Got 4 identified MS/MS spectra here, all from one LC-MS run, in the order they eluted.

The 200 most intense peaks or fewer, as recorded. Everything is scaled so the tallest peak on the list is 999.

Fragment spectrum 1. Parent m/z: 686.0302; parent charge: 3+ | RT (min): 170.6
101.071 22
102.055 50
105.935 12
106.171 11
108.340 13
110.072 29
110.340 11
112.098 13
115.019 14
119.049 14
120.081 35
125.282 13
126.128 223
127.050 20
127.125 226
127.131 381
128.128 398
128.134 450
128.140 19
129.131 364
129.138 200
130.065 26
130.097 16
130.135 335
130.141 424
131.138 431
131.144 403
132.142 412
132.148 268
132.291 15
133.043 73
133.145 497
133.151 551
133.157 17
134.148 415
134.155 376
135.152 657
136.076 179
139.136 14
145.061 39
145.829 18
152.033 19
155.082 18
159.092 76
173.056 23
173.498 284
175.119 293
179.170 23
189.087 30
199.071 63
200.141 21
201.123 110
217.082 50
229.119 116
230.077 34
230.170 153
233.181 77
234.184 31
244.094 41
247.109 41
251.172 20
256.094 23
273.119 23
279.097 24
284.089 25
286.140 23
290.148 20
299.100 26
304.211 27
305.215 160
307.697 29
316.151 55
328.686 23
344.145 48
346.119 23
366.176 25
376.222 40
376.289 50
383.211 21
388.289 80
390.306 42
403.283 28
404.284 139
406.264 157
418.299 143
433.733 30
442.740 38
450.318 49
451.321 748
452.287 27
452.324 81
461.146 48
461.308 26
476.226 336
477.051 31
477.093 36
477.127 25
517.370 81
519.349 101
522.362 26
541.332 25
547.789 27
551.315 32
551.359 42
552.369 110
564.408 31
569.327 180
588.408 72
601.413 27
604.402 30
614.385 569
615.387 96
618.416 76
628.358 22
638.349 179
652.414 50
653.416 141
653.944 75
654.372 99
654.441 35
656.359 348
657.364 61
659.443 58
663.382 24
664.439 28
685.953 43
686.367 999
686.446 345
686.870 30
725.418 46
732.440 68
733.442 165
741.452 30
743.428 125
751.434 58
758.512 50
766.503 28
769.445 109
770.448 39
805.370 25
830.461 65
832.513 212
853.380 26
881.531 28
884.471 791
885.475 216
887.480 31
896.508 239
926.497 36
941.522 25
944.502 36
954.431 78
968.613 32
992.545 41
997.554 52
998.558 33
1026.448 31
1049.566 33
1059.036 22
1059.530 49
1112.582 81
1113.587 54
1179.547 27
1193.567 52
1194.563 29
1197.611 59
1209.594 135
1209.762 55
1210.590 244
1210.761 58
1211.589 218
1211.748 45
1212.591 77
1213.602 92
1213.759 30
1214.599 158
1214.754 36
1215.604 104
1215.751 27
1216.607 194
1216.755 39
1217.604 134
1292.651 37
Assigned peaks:
mz,ion
451.321,y1 +K(tmtpro)
614.385,y2 +Y
307.697,y2++
743.428,y3 +E
830.461,y4 +S
887.480,y5 +G
944.502,y6 +G
1059.530,y7 +D
406.264,b1 +(tmtpro)-T
569.327,b2 +Y
656.359,b3 +S
769.445,b4 +L
884.471,b5 +D
997.554,b6 +L
1112.582,b7 +D
725.418,y3-H2O
926.497,y6-H2O
551.315,b2-H2O
638.349,b3-H2O
751.434,b4-H2O
541.332,a2
628.358,a3
741.452,a4
230.077,DGG internal
286.140,LDG internal
316.151,SLD internal
344.145,DLD internal
102.055,imm E
136.076,imm Y
305.215,cleaved tag
126.128,tag reporter
127.125,tag reporter
127.131,tag reporter
128.128,tag reporter
128.134,tag reporter
128.140,tag reporter
129.131,tag reporter
129.138,tag reporter
130.135,tag reporter
130.141,tag reporter
131.138,tag reporter
131.144,tag reporter
132.142,tag reporter
132.148,tag reporter
133.145,tag reporter
133.151,tag reporter
133.157,tag reporter
134.148,tag reporter
134.155,tag reporter
135.152,tag reporter
452.324,y1 isotope
615.387,y2 isotope
657.364,b3 isotope
770.448,b4 isotope
885.475,b5 isotope
998.558,b6 isotope
1113.587,b7 isotope
Rank 1: (tmtpro)-TYSLDLDGGSEYK(tmtpro)
Estimated confidence: firm

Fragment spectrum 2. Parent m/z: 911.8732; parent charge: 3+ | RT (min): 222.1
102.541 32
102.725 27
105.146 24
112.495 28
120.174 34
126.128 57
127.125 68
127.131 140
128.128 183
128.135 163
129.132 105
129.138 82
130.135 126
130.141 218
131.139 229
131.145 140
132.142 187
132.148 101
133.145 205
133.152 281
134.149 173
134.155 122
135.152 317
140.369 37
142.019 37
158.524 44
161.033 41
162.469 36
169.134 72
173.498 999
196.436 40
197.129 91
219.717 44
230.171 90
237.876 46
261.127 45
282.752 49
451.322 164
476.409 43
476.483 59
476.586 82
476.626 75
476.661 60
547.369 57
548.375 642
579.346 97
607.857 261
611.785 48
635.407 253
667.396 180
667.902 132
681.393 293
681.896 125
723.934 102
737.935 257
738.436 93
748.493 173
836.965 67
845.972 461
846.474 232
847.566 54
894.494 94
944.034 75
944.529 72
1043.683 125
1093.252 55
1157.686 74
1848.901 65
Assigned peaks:
mz,ion
451.322,y1 +K(tmtpro)
548.375,y2 +P
635.407,y3 +S
748.493,y4 +L
847.566,y5 +V
1043.683,y7 +PV
1157.686,b4
579.346,b4++
607.857,b5++ +G
681.393,b6++ +F
737.935,b7++ +I
845.972,b9++ +TD
894.494,b10++ +P
944.034,b11++ +V
836.965,b9-H2O++
169.134,PV-CO internal
197.129,PV internal
126.128,tag reporter
127.125,tag reporter
127.131,tag reporter
128.128,tag reporter
128.135,tag reporter
129.132,tag reporter
129.138,tag reporter
130.135,tag reporter
130.141,tag reporter
131.139,tag reporter
131.145,tag reporter
132.142,tag reporter
132.148,tag reporter
133.145,tag reporter
133.152,tag reporter
134.149,tag reporter
134.155,tag reporter
135.152,tag reporter
681.896,b6++ isotope
738.436,b7++ isotope
846.474,b9++ isotope
944.529,b11++ isotope
Rank 1: (tmtpro)-K(tmtpro)YEQGFITDPVVLSPK(tmtpro)
Estimated confidence: firm

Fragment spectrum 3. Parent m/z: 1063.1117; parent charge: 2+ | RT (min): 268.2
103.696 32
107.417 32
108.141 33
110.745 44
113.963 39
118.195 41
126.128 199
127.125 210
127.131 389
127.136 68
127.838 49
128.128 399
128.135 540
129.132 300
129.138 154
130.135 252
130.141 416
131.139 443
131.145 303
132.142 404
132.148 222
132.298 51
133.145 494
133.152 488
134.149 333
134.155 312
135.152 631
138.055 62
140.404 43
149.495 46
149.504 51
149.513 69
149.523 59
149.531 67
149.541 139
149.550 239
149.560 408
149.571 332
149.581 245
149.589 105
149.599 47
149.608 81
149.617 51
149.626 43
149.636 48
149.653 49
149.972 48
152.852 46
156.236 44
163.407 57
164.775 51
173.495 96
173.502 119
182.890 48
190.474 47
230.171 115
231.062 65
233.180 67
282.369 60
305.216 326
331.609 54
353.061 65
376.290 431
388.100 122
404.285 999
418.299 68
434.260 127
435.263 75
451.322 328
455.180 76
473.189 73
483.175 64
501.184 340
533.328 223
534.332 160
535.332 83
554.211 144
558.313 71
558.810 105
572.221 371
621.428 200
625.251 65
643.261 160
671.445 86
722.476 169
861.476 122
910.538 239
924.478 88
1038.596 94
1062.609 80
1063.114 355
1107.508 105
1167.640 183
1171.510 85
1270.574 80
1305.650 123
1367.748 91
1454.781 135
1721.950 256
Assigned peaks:
mz,ion
451.322,y1 +K(tmtpro)
621.428,y3 +GL
722.476,y4 +T
910.538,y6 +GM
1038.596,y7 +Q
1167.640,y8 +E
1367.748,y10 +SI
1454.781,y11 +S
1721.950,y14 +PGI
861.476,y14++
404.285,b1 +(tmtpro)-V
671.445,b4 +PGI
376.290,a1
1063.114,parent++
305.216,cleaved tag
126.128,tag reporter
127.125,tag reporter
127.131,tag reporter
127.136,tag reporter
128.128,tag reporter
128.135,tag reporter
129.132,tag reporter
129.138,tag reporter
130.135,tag reporter
130.141,tag reporter
131.139,tag reporter
131.145,tag reporter
132.142,tag reporter
132.148,tag reporter
133.145,tag reporter
133.152,tag reporter
134.149,tag reporter
134.155,tag reporter
135.152,tag reporter
Rank 1: (tmtpro)-VPGISSIEQGMTGLK(tmtpro)
Estimated confidence: firm

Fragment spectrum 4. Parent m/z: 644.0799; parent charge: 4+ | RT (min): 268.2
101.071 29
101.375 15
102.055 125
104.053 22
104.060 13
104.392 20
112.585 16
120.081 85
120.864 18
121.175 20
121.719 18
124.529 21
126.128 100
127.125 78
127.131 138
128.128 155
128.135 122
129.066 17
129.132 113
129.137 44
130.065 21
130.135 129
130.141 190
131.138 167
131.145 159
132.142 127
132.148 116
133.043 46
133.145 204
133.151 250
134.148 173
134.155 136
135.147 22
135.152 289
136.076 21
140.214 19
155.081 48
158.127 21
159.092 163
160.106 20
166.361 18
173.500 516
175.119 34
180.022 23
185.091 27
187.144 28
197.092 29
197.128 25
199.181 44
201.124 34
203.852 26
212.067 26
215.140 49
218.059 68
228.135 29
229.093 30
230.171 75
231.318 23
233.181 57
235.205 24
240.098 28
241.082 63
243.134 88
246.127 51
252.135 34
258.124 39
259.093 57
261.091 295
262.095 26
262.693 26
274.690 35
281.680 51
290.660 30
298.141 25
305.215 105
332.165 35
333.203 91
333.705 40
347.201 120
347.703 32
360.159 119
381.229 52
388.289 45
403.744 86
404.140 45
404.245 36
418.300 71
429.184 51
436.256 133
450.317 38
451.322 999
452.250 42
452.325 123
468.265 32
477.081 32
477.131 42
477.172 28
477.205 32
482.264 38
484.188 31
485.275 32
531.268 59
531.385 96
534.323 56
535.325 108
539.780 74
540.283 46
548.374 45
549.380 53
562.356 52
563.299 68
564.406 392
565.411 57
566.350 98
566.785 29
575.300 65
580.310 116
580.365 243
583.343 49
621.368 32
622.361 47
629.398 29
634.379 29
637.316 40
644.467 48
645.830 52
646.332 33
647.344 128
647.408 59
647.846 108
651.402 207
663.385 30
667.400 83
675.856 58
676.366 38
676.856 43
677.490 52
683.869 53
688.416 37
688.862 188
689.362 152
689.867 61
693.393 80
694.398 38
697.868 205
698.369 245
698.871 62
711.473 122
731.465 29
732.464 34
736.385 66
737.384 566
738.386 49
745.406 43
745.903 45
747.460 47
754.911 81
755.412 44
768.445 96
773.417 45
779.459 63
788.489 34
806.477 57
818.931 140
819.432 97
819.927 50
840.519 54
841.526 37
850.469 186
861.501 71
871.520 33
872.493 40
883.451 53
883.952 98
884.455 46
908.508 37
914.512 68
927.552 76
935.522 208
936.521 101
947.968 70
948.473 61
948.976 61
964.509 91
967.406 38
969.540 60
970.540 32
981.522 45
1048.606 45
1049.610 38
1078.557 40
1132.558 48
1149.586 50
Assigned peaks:
mz,ion
451.322,y1 +K(tmtpro)
580.365,y2 +E
651.402,y3 +A
779.459,y4 +Q
908.508,y5 +E
436.256,b1 +(tmtpro)-M
535.325,b2 +V
622.361,b3 +S
737.384,b4 +D
850.469,b5 +I
964.509,b6 +N
1078.557,b7 +N
1149.586,b8 +A
562.356,y2-H2O
281.680,y2-H2O++
634.379,y3-NH3
381.229,y4-H2O++
1132.558,b8-NH3
936.521,a6
404.140,WGC(cam) internal
101.071,imm Q
102.055,imm E
104.053,imm M
133.043,imm C(cam)
159.092,imm W
305.215,cleaved tag
126.128,tag reporter
127.125,tag reporter
127.131,tag reporter
128.128,tag reporter
128.135,tag reporter
129.132,tag reporter
129.137,tag reporter
130.135,tag reporter
130.141,tag reporter
131.138,tag reporter
131.145,tag reporter
132.142,tag reporter
132.148,tag reporter
133.145,tag reporter
133.151,tag reporter
134.148,tag reporter
134.155,tag reporter
135.147,tag reporter
135.152,tag reporter
452.325,y1 isotope
738.386,b4 isotope
Rank 1: (tmtpro)-MVSDINNAWGC(cam)LEQAEK(tmtpro)
Estimated confidence: firm

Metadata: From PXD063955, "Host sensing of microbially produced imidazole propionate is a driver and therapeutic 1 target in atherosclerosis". The sample analysed here came from Mus musculus. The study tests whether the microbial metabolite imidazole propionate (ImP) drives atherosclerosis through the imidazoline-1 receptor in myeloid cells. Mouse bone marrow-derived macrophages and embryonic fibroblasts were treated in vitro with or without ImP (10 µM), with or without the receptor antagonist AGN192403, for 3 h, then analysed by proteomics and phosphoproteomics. Digestion enzyme: trypsin. Spectra from Orbitrap Fusion, fragmentation method HCD.